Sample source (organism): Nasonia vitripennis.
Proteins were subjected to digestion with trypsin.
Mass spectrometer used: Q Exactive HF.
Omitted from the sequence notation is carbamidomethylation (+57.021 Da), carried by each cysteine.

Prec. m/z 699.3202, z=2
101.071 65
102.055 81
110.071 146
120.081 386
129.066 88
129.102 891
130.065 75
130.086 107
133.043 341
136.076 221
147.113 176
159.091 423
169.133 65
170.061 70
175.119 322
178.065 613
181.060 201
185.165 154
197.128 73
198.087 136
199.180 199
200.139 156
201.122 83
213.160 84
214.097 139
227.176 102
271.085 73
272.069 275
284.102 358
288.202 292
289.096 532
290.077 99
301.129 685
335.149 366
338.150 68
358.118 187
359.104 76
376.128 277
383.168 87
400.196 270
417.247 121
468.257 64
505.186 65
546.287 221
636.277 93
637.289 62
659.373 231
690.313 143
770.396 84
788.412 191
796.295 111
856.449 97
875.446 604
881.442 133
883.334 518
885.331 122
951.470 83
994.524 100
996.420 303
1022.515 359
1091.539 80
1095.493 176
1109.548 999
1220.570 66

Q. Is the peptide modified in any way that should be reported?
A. No, there is none to report.

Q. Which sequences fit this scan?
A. {"CQSFSEIEEIR": "99%"}

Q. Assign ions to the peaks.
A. 101.07 is immonium Q, 102.06 is immonium E, 120.08 is immonium F, 133.04 is a1, 175.12 is y1, 271.09 is b2-H2O, 272.07 is b2-NH3, 288.20 is y2, 289.10 is b2, 358.12 is b3-H2O, 359.10 is b3-NH3, 376.13 is b3, 417.25 is y3, 505.19 is b4-H2O, 546.29 is y4, 659.37 is y5, 690.31 is prec-H2O 2+, 770.40 is y6-H2O, 788.41 is y6, 875.45 is y7, 1022.52 is y8, 1091.54 is y9-H2O, 1109.55 is y9, 1220.57 is y10-NH3

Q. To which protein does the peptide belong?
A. Nucleoprotein TPR (A0A7M7PX75), residues 167 to 177 (not unique: other genes encoding it, 3).

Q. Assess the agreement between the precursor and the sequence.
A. m/z calculated: 699.3219. Resulting error: -2.5 ppm.

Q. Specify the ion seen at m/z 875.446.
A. m/z 875.446 represents y7, namely the last 7 residues (SEIEEIR), charge 1+.